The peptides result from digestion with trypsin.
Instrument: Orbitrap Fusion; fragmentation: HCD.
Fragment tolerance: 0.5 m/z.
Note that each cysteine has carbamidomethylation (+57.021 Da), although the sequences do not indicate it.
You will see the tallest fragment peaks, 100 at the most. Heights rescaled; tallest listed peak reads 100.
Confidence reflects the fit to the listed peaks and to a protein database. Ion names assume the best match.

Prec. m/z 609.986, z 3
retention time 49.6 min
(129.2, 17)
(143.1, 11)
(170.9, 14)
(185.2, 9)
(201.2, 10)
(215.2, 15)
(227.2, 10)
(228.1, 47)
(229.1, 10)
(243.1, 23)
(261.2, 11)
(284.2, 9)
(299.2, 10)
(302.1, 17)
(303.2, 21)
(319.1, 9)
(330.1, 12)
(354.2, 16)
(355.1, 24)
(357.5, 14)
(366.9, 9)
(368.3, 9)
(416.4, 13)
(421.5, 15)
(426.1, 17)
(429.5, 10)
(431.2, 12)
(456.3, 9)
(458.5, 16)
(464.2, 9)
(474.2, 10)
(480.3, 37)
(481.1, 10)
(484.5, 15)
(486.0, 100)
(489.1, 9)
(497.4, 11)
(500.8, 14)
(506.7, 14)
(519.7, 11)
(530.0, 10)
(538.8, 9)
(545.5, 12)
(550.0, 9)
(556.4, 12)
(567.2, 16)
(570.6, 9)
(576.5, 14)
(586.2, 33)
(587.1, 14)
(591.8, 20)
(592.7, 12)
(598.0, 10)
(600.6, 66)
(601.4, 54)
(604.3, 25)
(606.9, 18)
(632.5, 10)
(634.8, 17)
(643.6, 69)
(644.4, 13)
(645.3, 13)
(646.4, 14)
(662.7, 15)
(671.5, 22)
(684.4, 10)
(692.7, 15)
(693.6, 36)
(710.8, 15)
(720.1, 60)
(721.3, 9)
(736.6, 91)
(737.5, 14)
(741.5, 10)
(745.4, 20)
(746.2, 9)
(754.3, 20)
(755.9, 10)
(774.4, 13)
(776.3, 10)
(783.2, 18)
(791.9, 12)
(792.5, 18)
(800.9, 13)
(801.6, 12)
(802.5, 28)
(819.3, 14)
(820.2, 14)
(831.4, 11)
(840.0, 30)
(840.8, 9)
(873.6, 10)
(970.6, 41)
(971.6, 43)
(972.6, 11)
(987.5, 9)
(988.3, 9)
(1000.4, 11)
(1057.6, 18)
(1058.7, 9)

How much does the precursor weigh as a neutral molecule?
Using (m/z − 1.00728) × 3, the mass is 1826.936 Da.

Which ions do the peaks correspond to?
[(303.2, "y2+ +RK"), (416.4, "y3+ +I"), (545.5, "y4+ +E"), (745.4, "y6+ +AE"), (873.6, "y7+ +Q"), (970.6, "y8+ +P"), (486.0, "y8++"), (1057.6, "y9+ +S"), (586.2, "y10++ +L"), (643.6, "y11++ +D"), (736.6, "y13++ +SV"), (800.9, "y14++ +E"), (228.1, "b3+ +GGL"), (604.3, "p-H2O+++"), (1058.7, "y9+ isotope")]

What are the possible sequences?
GGLESVDLSPQAEEIRK
Conf.: 0.99
Also possible: -

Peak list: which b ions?
b3.

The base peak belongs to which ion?
Assignment for m/z 486.0: y8++, i.e. the last 8 residues (PQAEEIRK), charge 2+.

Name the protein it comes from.
DUF2380 domain-containing protein (Q8GEK7), residues 74 to 90 (other genes whose proteins hold it: 3).